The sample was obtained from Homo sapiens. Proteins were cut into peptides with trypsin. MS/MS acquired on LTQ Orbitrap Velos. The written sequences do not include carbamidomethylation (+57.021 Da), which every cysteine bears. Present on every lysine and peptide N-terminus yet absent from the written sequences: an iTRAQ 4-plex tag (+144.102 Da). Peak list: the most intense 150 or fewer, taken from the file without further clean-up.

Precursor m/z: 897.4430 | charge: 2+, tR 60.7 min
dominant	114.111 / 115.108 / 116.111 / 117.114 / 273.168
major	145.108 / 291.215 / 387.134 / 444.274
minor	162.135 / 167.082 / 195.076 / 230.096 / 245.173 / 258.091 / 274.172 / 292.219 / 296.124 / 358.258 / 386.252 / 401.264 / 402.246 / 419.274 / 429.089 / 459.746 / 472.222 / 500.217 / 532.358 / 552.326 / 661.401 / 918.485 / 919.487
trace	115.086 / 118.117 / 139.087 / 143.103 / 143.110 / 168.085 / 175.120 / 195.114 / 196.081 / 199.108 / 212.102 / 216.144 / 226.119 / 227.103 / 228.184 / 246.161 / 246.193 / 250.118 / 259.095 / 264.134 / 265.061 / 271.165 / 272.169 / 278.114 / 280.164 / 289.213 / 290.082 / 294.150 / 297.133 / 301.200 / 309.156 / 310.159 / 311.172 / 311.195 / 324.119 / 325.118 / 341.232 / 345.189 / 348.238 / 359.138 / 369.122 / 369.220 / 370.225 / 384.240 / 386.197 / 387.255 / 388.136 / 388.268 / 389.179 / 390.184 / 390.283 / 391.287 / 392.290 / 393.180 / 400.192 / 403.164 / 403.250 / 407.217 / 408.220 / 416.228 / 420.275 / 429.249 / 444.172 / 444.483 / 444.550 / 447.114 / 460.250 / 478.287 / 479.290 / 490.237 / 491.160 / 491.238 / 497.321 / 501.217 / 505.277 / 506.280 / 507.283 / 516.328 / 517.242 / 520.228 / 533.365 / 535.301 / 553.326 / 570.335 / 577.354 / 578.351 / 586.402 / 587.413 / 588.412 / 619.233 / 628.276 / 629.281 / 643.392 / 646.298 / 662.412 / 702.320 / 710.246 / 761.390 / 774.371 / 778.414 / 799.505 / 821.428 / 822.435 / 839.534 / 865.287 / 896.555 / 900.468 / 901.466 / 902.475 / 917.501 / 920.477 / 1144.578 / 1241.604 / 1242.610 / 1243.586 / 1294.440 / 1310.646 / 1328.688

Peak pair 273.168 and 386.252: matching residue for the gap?
The separation is 113.084, consistent with leucine or isoleucine (L/I) at residue mass 113.084.

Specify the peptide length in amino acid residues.
Its length is 12 residues.

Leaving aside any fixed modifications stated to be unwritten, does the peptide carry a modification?
Yes, report phosphorylation on S4.

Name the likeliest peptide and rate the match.
QLPS(+79.97)PEPCEIQK
Probability correct: 99%

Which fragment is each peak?
m/z 291.215: y1 +K
m/z 419.274: y2 +Q
m/z 532.358: y3 +I
m/z 661.401: y4 +E
m/z 821.428: y5 +C
m/z 918.485: y6 +P
m/z 459.746: y6^2
m/z 1144.578: y8 +PE
m/z 273.168: b1 +Q
m/z 386.252: b2 +L
m/z 401.264: y2-18
m/z 402.246: y2-17
m/z 643.392: y4-18
m/z 900.468: y6-18
m/z 1310.646: y10-98
m/z 552.326: b4-98
m/z 245.173: a1
m/z 358.258: a2
m/z 199.108: internal-PE-28
m/z 227.103: internal-PE
m/z 230.096: internal-PC-28
m/z 258.091: internal-PC
m/z 265.061: internal-PS(+79.97)
m/z 290.082: internal-CE
m/z 369.122: internal-EPC-18
m/z 387.134: internal-EPC
m/z 403.164: internal-CEI
m/z 500.217: internal-PCEI
m/z 628.276: internal-PCEIQ
m/z 145.108: whole tag
m/z 114.111: reporter ion
m/z 115.108: reporter ion
m/z 116.111: reporter ion
m/z 117.114: reporter ion
m/z 118.117: reporter ion iso1
m/z 259.095: internal-PC iso1
m/z 274.172: b1 iso1
m/z 292.219: y1 iso1
m/z 387.255: b2 iso1
m/z 388.136: internal-EPC iso1
m/z 403.250: y2-17 iso1
m/z 420.275: y2 iso1
m/z 460.250: y6^2 iso1
m/z 501.217: internal-PCEI iso1
m/z 533.365: y3 iso1
m/z 553.326: b4-98 iso1
m/z 629.281: internal-PCEIQ iso1
m/z 822.435: y5 iso1
m/z 901.466: y6-18 iso1
m/z 902.475: y6-18 iso2
m/z 919.487: y6 iso1

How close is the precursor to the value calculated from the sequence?
m/z (calc) = 897.4410; error = +2.2 ppm.